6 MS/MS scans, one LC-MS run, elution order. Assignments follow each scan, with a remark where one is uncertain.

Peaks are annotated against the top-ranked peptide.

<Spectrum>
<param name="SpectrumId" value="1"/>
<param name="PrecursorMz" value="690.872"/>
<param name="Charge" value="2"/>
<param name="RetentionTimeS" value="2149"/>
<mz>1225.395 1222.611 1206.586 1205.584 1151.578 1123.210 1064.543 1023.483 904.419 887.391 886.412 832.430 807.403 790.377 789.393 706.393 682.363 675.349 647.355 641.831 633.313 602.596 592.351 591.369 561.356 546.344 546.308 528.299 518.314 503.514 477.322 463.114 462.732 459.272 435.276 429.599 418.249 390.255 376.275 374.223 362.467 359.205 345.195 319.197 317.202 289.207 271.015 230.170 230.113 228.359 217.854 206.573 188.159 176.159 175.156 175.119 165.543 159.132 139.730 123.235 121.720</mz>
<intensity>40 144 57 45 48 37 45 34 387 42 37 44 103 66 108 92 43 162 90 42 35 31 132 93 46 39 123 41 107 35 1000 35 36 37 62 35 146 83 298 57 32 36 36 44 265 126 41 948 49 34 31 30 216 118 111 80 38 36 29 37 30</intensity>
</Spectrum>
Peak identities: 230.11 int(TQ); 230.17 intact tag; 289.21 a1; 317.20 b1; 376.28 y1; 390.26 a2; 418.25 b2; 477.32 y2; 518.31 a3; 528.30 b3-H2O; 546.31 b3; 592.35 y3; 647.36 a4; 675.35 b4; 682.36 precursor-NH3 2+; 706.39 y4; 789.39 b5; 886.41 b6-H2O; 887.39 b6-NH3; 904.42 b6; 1064.54 y7
What it could be:
1) (+229.16)-STQENN(+0.98)TK(+229.16) (99%)

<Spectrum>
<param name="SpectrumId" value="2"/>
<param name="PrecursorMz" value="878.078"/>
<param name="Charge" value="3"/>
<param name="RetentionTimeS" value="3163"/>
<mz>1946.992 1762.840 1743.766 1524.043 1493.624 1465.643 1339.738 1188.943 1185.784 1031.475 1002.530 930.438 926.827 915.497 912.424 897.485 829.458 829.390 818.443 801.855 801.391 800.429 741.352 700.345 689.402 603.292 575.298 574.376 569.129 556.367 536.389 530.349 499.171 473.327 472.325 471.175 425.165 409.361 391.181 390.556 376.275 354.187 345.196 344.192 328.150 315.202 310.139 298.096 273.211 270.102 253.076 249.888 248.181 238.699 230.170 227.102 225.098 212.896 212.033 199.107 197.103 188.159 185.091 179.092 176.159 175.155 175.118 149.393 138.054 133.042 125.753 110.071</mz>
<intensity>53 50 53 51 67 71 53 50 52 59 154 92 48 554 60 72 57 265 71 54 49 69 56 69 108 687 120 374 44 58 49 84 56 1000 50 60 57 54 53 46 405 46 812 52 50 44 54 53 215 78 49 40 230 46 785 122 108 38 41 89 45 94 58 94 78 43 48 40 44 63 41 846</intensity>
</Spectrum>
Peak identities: 110.07 immonium H; 133.04 immonium C(cam); 185.09 int(SP); 197.10 int(HS-CO); 199.11 int(TP); 225.10 int(HS); 227.10 int(PE); 230.17 intact tag; 270.10 int(C(+57.02)H-CO); 298.10 int(C(+57.02)H); 310.14 int(PET-H2O); 328.15 int(PET); 345.20 b1; 376.28 y1; 391.18 int(TTTS); 473.33 y2; 556.37 y3-H2O; 574.38 y3; 575.30 a4; 603.29 b4; 689.40 y4; 700.35 b5; 800.43 y5-H2O; 801.39 a6; 818.44 y5; 829.39 b6; 897.49 y6-H2O; 912.42 b7-H2O; 915.50 y6; 930.44 b7; 1002.53 y7; 1031.48 b8; 1465.64 a13; 1493.62 b13
What it could be:
1) (+229.16)-N(+0.98)GSNPETTTSGGC(+57.02)HSPEDTPK(+229.16) (98%)

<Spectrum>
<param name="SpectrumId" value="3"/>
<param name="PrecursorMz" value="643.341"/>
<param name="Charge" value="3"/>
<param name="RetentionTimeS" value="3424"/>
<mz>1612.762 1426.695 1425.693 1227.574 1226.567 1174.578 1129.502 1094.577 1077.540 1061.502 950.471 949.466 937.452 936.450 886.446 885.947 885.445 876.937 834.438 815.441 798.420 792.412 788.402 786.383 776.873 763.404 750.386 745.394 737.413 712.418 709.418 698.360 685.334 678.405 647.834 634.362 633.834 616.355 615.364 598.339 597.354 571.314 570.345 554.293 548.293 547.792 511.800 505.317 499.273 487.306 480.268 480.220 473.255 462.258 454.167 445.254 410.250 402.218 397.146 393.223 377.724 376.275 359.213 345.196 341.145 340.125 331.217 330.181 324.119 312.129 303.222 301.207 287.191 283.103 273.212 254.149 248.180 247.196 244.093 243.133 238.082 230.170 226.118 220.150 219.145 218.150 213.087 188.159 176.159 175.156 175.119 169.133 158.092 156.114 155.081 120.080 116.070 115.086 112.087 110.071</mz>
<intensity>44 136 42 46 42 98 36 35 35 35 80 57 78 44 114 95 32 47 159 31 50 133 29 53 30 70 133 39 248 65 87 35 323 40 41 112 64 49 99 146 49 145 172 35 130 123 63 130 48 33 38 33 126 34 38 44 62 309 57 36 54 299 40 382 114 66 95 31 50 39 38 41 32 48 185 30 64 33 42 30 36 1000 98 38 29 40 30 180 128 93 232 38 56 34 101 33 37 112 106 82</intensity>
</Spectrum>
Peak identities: 112.09 immonium R-NH3; 230.17 intact tag; 254.15 int(GPV); 341.15 int(PQN(+0.98)); 345.20 b1; 376.28 y1; 377.72 b5 2+; 402.22 b2; 410.25 int(GPVR); 487.31 y2-H2O; 499.27 b3; 505.32 y2; 547.79 b8 2+; 548.29 b8 2+ isotope; 570.35 a4; 598.34 b4; 616.36 y3-H2O; 634.36 y3; 647.83 b10 2+; 737.41 b5-NH3; 745.39 y4-H2O; 763.40 y4; 776.87 b12 2+; 792.41 y12 2+; 834.44 y5; 949.47 y6; 1094.58 b8; 1174.58 y8
What it could be:
1) (+229.16)-DGPVRPQN(+0.98)AEEEK(+229.16) (99%)

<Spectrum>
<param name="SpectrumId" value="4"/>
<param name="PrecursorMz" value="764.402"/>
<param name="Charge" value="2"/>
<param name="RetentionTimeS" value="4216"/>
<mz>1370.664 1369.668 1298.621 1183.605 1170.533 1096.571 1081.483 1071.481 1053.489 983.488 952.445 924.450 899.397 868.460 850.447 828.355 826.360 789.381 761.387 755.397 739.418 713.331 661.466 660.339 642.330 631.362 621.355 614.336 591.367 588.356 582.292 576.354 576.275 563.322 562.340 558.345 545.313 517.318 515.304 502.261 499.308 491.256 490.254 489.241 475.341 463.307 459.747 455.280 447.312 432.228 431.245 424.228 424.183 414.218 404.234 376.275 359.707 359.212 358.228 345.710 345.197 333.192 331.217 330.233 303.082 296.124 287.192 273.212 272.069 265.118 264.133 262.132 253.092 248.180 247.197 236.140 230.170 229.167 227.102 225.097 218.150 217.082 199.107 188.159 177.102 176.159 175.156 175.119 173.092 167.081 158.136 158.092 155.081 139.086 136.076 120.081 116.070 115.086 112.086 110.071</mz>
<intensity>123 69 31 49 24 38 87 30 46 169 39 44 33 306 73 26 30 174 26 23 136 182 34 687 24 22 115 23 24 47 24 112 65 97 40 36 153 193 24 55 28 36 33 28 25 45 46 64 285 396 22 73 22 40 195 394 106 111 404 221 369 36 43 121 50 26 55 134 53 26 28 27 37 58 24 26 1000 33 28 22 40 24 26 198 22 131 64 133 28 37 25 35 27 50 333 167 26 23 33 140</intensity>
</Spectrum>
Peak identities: 136.08 immonium Y; 230.17 intact tag; 345.20 b1; 376.28 y1; 404.23 a2; 414.22 b2-H2O; 432.23 b2; 447.31 y2; 517.32 a3; 545.31 b3; 558.35 y3-H2O; 576.35 y3; 642.33 b4-H2O; 660.34 b4; 739.42 y4; 755.40 precursor-H2O 2+; 761.39 a5; 789.38 b5; 850.45 y5-H2O; 868.46 y5; 924.45 a6; 952.45 b6; 983.49 y6; 1053.49 a7; 1081.48 b7; 1096.57 y7; 1183.61 y8
What it could be:
1) (+229.16)-DSLN(+0.98)EYEAK(+229.16) (99%)

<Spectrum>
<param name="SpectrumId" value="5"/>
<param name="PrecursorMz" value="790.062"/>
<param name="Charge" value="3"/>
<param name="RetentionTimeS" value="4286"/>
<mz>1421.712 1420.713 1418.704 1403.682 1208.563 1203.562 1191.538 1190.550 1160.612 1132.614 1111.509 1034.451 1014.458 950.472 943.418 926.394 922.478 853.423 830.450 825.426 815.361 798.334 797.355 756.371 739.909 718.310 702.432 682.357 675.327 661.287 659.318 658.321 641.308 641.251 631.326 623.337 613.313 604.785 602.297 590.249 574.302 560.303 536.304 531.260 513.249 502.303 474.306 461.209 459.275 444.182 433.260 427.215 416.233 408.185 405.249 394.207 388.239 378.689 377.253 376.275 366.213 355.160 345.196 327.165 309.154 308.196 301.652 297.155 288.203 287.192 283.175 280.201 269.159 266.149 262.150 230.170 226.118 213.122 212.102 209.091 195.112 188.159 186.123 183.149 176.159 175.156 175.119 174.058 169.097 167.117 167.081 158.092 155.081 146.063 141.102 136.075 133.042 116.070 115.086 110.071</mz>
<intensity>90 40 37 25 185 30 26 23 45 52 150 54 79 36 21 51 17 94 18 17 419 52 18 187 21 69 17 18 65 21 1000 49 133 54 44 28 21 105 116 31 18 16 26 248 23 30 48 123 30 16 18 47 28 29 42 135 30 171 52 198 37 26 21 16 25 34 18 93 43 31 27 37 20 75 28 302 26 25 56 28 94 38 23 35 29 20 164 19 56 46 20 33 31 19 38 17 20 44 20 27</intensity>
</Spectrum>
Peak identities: 226.12 int(AGP); 230.17 intact tag; 355.16 int(AGPE); 376.28 y1; 388.24 a2; 416.23 b2; 513.25 b3-H2O; 531.26 b3; 574.30 a4; 602.30 b4; 631.33 a5; 641.31 b5-H2O; 659.32 b5; 756.37 b6
What it could be:
1) (+229.16)-EGDAGPET(+79.97)S(+79.97)TAVEK(+229.16)K(+229.16) as its M+2 isotope (15%)
2) (+229.16)-EGDAGPET(+79.97)ST(+79.97)AVEK(+229.16)K(+229.16) as its M+2 isotope (15%)
3) (+229.16)-EGDAGPETS(+79.97)T(+79.97)AVEK(+229.16)K(+229.16) as its M+2 isotope (5%)

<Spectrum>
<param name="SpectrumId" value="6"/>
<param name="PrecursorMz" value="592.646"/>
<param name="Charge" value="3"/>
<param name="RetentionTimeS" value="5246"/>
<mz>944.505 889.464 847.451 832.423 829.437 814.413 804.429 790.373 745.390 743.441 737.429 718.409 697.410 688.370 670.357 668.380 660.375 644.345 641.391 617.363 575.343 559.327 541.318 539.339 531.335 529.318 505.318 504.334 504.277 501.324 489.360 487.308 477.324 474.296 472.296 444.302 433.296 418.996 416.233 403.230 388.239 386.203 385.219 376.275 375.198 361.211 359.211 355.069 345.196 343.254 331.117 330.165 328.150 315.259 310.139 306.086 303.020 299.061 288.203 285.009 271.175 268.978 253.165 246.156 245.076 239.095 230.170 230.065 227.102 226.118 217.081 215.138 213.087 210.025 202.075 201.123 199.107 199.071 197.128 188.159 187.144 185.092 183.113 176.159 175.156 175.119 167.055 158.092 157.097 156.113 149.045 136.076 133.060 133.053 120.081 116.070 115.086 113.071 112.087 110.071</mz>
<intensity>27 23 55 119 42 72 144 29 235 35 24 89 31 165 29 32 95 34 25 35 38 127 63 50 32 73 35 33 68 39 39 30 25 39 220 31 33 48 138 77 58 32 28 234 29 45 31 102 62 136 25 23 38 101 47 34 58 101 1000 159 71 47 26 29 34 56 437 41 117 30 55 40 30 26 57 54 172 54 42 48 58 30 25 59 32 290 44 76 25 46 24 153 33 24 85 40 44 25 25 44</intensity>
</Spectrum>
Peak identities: 112.09 immonium R-NH3; 157.10 int(SP-CO); 158.09 y1-NH3; 175.12 y1; 185.09 int(SP); 187.14 int(TL-CO); 197.13 int(TL-H2O); 199.07 int(ES-H2O); 199.11 int(PE-CO); 215.14 int(TL); 217.08 int(ES); 227.10 int(PE); 230.17 intact tag; 271.18 y2-NH3; 288.20 y2; 310.14 int(PET-H2O); 315.26 a1; 328.15 int(PET); 330.17 int(LTN(+0.98)); 343.25 b1; 385.22 y3-H2O; 386.20 y3-NH3; 403.23 y3; 444.30 a2; 472.30 b2; 504.28 y4; 531.34 a3; 541.32 b3-H2O; 559.33 b3; 617.36 y5; 660.38 a4; 670.36 b4-H2O; 688.37 b4; 718.41 y6; 745.39 b5; 804.43 a6; 814.41 b6-H2O; 829.44 y7-H2O; 832.42 b6; 847.45 y7; 944.51 y8
What it could be:
1) (+229.16)-LESEGSPETLTN(+0.98)LR (99%)

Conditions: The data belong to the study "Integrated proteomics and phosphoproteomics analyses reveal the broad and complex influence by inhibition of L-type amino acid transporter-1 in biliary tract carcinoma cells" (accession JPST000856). Taxonomy: Homo sapiens. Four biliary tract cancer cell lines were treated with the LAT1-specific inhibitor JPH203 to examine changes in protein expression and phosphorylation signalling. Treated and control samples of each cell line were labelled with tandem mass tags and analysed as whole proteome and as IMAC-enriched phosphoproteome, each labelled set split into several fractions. Sample details: strain: KKU-213; material: biliary tract cancer cells; extract: whole proteome. Peptides were generated by digestion with trypsin. Spectra from Q Exactive.